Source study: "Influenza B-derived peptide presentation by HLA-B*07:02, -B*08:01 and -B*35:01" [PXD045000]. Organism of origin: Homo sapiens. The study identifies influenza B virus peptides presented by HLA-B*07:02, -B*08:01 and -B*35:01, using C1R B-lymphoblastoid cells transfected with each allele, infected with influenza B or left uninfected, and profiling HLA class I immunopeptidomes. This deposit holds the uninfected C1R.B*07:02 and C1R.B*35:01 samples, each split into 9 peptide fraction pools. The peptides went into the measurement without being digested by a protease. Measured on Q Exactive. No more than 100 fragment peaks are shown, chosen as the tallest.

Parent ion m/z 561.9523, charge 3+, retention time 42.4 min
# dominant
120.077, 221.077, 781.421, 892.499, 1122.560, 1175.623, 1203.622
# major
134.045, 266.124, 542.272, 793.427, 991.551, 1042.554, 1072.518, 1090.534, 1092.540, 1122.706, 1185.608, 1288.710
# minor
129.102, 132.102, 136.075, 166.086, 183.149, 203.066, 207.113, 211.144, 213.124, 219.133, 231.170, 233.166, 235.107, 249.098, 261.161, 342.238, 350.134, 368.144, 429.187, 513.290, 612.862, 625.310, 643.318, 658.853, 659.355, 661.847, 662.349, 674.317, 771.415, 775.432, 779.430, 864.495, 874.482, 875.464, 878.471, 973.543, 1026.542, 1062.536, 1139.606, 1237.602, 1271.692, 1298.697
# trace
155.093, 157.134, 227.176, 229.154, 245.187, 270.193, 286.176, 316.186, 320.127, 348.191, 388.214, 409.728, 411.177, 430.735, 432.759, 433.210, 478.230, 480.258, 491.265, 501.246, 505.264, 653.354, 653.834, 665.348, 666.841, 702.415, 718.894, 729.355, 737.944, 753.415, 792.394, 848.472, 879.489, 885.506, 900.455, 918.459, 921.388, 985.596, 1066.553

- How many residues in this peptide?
  It contains 14 residues.

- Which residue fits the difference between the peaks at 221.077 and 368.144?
  The residue matching the gap of 147.067 is phenylalanine (F), residue mass 147.068.

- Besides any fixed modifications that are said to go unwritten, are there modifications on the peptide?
  Yes, namely oxidation on M7.

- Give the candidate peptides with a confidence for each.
  HQYITKM[Oxidation]TAIIFSD (0.99)

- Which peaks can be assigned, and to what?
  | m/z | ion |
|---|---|
| 221.077 | y2 |
| 1203.622 | b10 |
| 1175.623 | a10 |
| 1185.608 | b10-H2O |
| 1090.534 | b9 |
| 542.272 | b4 |
| 266.124 | b2 |
| 134.045 | y1 |
| 1072.518 | b9-H2O |
| 643.318 | b5 |
| 1062.536 | a9 |
| 771.415 | b6 |
| 429.187 | b3 |
| 1298.697 | b11-H2O |
| 203.066 | y2-H2O |
| 1026.542 | b9-CH4SO |
| 368.144 | y3 |
| 350.134 | y3-H2O |
| 249.098 | b2-NH3 |
| 625.310 | b5-H2O |
| 658.853 | b11++ |
| 136.075 | immonium Y |
| 501.246 | b8-H2O++ |
| 320.127 | int. M[Oxidation]TA |
| 411.177 | b3-H2O |
| 665.348 | y6 |
| 433.210 | int. M[Oxidation]TAI |
| 348.191 | int. IFS |
| 918.459 | b7 |
| 286.176 | int. TAI |
| 478.230 | int. TKM[Oxidation]T |

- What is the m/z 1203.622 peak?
  The ion b10 gives the peak at m/z 1203.622; it corresponds to the first 10 residues (HQYITKMTAI), charge 1+.

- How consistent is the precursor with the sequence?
  m/z calculated: 561.9519. Resulting error: +0.8 ppm.

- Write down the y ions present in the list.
  y1, y2, y3 and y6.

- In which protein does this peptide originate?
  Golgi apparatus protein 1 (GLG1, Q92896), residues 217 to 230.